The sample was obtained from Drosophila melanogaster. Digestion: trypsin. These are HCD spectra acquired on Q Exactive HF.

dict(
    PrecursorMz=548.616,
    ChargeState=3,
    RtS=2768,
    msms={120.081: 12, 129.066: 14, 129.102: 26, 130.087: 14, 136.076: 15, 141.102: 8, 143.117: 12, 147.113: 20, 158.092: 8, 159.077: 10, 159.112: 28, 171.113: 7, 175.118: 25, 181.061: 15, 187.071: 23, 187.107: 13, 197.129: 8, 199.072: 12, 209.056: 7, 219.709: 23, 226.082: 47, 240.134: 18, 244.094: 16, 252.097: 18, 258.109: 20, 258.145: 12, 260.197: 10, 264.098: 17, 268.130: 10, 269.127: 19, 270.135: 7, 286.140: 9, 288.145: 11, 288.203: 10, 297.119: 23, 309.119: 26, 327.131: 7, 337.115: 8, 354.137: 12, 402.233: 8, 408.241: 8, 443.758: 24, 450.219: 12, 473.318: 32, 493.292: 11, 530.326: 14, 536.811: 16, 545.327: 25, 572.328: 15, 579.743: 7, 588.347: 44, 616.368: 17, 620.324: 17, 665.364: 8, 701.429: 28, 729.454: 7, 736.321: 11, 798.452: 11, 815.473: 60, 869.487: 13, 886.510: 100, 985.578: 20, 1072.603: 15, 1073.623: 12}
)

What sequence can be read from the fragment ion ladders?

Precursor m/z = 548.616, charge = 3+, neutral mass = 1642.826 Da.

Start at 19.018 (water plus a proton) and follow the y series from the C-terminus:
y1 175.118: +156.100 = R
y2 288.203: +113.085 = L/I
y3 473.318: +185.115 = K(+57.02)
y4 588.347: +115.029 = D
y5 701.429: +113.082 = L/I
y6 815.473: +114.044 = N
y7 886.510: +71.037 = A
y8 985.578: +99.068 = V
y9 1072.603: +87.025 = S
Taking the last y ion from MH+ leaves 571.23 = an unresolved gap

The steps fix [571.23]SVANLDK[Carbamidomethyl]LR, where a mass stands for residues that they leave open. Mass does not tell L from I, so L stands for either.

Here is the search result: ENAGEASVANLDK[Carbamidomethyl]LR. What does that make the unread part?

571.23 = ENAGEA (calculated 571.224)
Calculated mass 1642.827 Da; observed 1642.826 Da.

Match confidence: 90%
Assigned peaks: 886.510 is y7; 815.473 is y6; 226.082 is b2-H2O; 588.347 is y4; 473.318 is y3; 159.112 is int SV-CO; 701.429 is y5; 175.118 is y1; 443.758 is y7++; 187.071 is int GE; 297.119 is b3-H2O; 258.109 is int AGE; 985.578 is y8; 240.134 is int ASV-H2O; 244.094 is b2; 536.811 is y9++; 572.328 is y10++; 1072.603 is y9; 129.066 is int AG; 187.107 is int SV; 869.487 is y7-NH3; 258.145 is int ASV; 143.117 is int VA-CO; 354.137 is b4-H2O; 798.452 is y6-NH3; 493.292 is y8++; 159.077 is int AS; 288.203 is y2; 408.241 is y6++; 665.364 is y12++; 158.092 is y1-NH3; 171.113 is int VA